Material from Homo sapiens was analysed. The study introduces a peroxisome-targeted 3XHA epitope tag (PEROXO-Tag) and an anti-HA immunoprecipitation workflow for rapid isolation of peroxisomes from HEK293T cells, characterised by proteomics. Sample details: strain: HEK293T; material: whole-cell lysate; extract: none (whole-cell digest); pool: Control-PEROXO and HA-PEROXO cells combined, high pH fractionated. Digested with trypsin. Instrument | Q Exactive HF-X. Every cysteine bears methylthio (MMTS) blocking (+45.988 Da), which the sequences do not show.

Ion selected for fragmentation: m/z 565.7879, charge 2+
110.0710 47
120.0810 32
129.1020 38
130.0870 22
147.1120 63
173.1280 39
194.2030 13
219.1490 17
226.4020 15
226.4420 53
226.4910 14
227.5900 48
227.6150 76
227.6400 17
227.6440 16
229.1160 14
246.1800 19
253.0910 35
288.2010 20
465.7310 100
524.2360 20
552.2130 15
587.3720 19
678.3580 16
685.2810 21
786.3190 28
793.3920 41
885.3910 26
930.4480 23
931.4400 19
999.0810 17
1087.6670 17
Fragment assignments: 110.0710 -> imm H; 129.1020 -> y1-18; 130.0870 -> y1-17; 147.1120 -> y1; 173.1280 -> a2; 246.1800 -> y2; 253.0910 -> internal HD; 465.7310 -> y8^2; 524.2360 -> b5; 678.3580 -> y6; 786.3190 -> b7; 793.3920 -> y7; 885.3910 -> b8; 930.4480 -> y8
Interpretation: SLHDALCVVK
Confidence: confident
Monoisotopic mass: 1129.5624 Da
Mass error: -1.0 ppm
Explained intensity: 54%
Bond coverage: 7 of 9
Protein's organism: Homo sapiens
Measured neutral mass: 1129.561 Da